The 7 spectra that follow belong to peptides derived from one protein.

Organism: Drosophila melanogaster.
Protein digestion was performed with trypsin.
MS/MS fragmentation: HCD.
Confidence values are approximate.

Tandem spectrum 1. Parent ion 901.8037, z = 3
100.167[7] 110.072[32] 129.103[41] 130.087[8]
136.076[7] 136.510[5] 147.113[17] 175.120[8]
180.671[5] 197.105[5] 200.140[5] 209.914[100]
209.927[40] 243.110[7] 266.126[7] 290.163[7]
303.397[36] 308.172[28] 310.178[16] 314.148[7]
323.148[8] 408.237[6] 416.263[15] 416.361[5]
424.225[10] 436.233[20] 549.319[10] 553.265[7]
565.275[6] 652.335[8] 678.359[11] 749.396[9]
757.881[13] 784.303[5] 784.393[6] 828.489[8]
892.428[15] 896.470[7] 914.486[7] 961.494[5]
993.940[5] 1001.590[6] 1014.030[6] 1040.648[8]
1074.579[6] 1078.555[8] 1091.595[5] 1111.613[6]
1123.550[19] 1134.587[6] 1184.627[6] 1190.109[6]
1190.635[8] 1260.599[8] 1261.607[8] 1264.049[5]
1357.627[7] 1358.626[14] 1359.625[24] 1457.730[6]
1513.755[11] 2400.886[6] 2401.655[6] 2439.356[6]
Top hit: IGHQLEAQTLVGPVHTQQNVENYK
Match confidence: 0.99
Close rivals: none close
Matched peaks:
mz,ion
129.103,y1-H2O
110.072,Imm-H
308.172,b3
436.233,b4
1123.550,y9
147.113,y1
310.178,y2
1513.755,y13
678.359,b6
424.225,y3
549.319,b5
749.396,b7
323.148,int(GHQ)
130.087,y1-NH3
652.335,y5
1261.607,y10 13C
1260.599,y10
896.470,b17-H2O 2+
290.163,b3-H2O
136.076,Imm-Y
553.265,y4
1190.109,y21-NH3 2+
1074.579,b10-NH3
408.237,a4
1134.587,y20 2+
1091.595,b10
961.494,b9-NH3

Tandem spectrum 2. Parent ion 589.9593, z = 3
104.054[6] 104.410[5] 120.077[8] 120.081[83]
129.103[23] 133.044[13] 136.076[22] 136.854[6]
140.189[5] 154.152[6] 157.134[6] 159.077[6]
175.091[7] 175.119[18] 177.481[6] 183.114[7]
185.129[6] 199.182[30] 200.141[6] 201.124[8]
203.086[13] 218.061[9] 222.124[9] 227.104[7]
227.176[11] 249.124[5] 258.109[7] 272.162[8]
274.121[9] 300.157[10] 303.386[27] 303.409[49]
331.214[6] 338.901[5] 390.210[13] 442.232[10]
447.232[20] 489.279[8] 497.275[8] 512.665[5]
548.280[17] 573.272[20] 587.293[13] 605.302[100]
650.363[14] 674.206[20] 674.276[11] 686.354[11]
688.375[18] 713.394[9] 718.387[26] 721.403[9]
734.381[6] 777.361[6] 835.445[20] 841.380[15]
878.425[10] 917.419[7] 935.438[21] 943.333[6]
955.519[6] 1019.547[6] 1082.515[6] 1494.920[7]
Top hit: MALDAALFGC[+57.0215]IGTSGQR
Match confidence: 0.99
Close rivals: none close
Matched peaks:
mz,ion
605.302,y6
120.081,Imm-F
718.387,y7
935.438,y9
447.232,y4
573.272,b6
175.119,y1
548.280,y5
587.293,y6-H2O
203.086,b2
133.044,Imm-C(cam)
686.354,b7
300.157,int(ALD)
878.425,y8
274.121,int(C[+57.0215]I)
218.061,int(GC[+57.0215])
272.162,int(IGT)
258.109,int(DAA)
175.091,a2
1082.515,y10
104.054,Imm-M
159.077,int(GT)
157.134,int(AL-CO)
185.129,int(AL)

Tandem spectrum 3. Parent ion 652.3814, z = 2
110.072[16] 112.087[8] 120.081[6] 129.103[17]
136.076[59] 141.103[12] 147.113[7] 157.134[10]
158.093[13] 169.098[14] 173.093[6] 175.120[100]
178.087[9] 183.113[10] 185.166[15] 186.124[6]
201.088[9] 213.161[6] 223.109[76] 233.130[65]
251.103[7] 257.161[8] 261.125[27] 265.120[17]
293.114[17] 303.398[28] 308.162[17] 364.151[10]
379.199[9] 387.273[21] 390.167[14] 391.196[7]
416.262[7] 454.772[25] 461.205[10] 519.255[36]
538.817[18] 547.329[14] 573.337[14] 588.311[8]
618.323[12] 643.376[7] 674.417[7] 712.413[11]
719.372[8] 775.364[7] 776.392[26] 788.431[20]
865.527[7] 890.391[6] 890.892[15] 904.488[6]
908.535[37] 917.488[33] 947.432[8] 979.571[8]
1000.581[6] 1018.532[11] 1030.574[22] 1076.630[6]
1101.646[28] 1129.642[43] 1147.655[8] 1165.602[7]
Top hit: [-17.0265]-QVPAPVRGEIVR
Match confidence: 0.99
Close rivals: none close
Matched peaks:
mz,ion
175.120,y1
1129.642,b11
908.535,y8-NH3
917.488,b9
1101.646,a11
454.772,y8-NH3 2+
1030.574,b10
387.273,y3
538.817,y10-NH3 2+
308.162,b3
547.329,y10 2+
573.337,y5
158.093,y1-NH3
712.413,y6-NH3
183.113,a2
379.199,b4
979.571,y9-NH3
257.161,y2-NH3
112.087,Imm-R-NH3
643.376,p-H2O 2+
1076.630,y10-NH3

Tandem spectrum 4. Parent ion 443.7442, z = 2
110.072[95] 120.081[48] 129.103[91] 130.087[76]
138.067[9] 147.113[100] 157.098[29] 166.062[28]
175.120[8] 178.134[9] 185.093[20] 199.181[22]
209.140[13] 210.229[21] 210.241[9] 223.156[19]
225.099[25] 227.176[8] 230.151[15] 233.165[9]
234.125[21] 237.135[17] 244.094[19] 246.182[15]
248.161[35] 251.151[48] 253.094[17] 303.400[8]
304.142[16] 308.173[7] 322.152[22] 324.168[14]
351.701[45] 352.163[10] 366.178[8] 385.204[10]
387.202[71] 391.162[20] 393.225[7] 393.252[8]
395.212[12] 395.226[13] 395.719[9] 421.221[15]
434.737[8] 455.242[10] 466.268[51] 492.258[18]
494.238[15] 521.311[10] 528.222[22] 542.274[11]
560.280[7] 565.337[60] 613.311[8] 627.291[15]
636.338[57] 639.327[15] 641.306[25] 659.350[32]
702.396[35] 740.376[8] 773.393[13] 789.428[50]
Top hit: LHDQFVK
Match confidence: 0.99
Close rivals: none close
Matched peaks:
mz,ion
147.113,y1
110.072,Imm-H
129.103,y1-H2O
130.087,y1-NH3
387.202,y6 2+
636.338,y5
251.151,b2
120.081,Imm-F
641.306,b5
528.222,int(HDQF)
391.162,int(DQF)
223.156,a2
246.182,y2
494.238,b4
773.393,y6
521.311,y4
613.311,a5
393.252,y3
366.178,b3
740.376,b6
434.737,p-H2O 2+

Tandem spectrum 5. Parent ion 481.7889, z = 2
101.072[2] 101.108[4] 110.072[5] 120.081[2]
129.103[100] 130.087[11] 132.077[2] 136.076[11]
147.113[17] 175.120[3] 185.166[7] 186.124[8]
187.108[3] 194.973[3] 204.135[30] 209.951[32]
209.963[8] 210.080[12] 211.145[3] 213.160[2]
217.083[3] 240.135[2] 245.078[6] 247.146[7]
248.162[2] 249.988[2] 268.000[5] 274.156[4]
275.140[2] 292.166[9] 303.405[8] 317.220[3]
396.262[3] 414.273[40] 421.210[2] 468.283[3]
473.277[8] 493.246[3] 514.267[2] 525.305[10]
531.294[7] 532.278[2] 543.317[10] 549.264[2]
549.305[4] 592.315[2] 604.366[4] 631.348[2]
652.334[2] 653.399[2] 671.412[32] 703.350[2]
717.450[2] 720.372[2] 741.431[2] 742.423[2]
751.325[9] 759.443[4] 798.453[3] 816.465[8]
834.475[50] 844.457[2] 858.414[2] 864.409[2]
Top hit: KYKEPLGK
Match confidence: 0.99
Close rivals: none close
Matched peaks:
mz,ion
129.103,y1-H2O
834.475,y7
414.273,y4
671.412,y6
204.135,y2
147.113,y1
130.087,y1-NH3
136.076,Imm-Y
543.317,y5
525.305,y5-H2O
292.166,b2
473.277,p-NH3 2+
816.465,b7
186.124,y2-H2O
531.294,b4-H2O
759.443,b6
101.108,a1
549.305,b4
274.156,b2-H2O
468.283,int(KEPL)
396.262,y4-H2O
211.145,int(PL)
187.108,y2-NH3
798.453,b7-H2O
317.220,y3
742.423,b6-NH3
741.431,b6-H2O
653.399,y6-H2O
421.210,int(YKE)
275.140,b2-NH3
532.278,b4-NH3

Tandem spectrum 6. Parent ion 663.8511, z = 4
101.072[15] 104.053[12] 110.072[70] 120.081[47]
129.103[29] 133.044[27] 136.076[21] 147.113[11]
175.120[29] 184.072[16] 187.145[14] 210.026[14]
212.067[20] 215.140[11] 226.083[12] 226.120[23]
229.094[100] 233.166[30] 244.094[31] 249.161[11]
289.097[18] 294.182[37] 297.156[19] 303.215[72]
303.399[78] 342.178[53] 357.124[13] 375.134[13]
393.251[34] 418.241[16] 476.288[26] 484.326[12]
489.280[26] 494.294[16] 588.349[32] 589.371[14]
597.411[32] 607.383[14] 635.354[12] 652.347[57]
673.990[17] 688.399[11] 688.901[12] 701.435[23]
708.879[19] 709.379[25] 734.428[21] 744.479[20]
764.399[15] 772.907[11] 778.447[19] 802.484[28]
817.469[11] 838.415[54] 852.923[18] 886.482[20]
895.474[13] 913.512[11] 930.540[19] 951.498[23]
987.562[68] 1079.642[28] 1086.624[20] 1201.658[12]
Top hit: NNLPPVVTLC[+57.0215]QGGTDVGQTLVADKR
Match confidence: 0.99
Close rivals: none close
Matched peaks:
mz,ion
229.094,b2
303.215,y2
987.562,y9
342.178,b3
294.182,int(PPV)
393.251,int(PPVV)
588.349,y5
175.120,y1
802.484,y7
133.044,Imm-C(cam)
489.280,y4
709.379,y14 2+ 13C
701.435,y6
734.428,b7
212.067,b2-NH3
1086.624,y10
930.540,y8
708.879,y14 2+
852.923,y16 2+
418.241,y3
764.399,y15-NH3 2+
101.072,Imm-Q
607.383,int(PPVVTL)
635.354,b6
1201.658,y11
913.512,y8-NH3
772.907,y15 2+

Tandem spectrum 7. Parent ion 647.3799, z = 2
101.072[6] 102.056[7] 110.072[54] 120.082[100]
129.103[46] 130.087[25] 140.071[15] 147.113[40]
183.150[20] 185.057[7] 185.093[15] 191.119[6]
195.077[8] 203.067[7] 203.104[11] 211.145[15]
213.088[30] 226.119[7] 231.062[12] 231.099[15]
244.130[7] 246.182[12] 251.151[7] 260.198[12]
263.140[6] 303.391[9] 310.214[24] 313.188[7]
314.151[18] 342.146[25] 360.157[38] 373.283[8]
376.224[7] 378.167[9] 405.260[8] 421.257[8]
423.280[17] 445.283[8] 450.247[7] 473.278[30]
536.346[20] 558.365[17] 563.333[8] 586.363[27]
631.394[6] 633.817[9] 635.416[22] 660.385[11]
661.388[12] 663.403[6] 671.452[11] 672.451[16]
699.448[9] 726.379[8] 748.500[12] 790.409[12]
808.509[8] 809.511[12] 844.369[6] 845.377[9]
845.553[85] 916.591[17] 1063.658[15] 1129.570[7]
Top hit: ETFAPIVYILK
Match confidence: 0.99
Close rivals: none close
Matched peaks:
mz,ion
120.082,Imm-F
845.553,y7
129.103,y1-H2O
147.113,y1
360.157,b3-H2O
213.088,b2-H2O
473.278,int(PIVY)
586.363,int(PIVYI)
130.087,y1-NH3
310.214,int(PIV)
635.416,y5
536.346,y4
183.150,int(PI-CO)
916.591,y8
423.280,y7 2+
211.145,int(PI)
1063.658,y9
231.099,b2
260.198,y2
748.500,y6
203.104,a2
699.448,int(PIVYIL)
378.167,b3
373.283,y3
376.224,int(IVY)
102.056,a1
263.140,int(VY)
Another precursor seems to contribute: HGLIPLVNSMDVPGIFAR/3 at m/z 646.03, with b4 421.257, y5 563.333, b6 631.394, y6 660.385

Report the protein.
aldehyde dehydrogenase (NAD(+)) (Aldh7A1, Q8SXQ1).

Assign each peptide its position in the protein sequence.
QVPAPVRGEIVR (102-113), KYKEPLGK (121-128), NNLPPVVTLCQGGTDVGQTLVADKR (239-263), MALDAALFGCIGTSGQR (310-326), LHDQFVK (339-345), IGHQLEAQTLVGPVHTQQNVENYK (358-381), ETFAPIVYILK (426-436).

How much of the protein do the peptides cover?
covered=104; length=540 residues; coverage=19%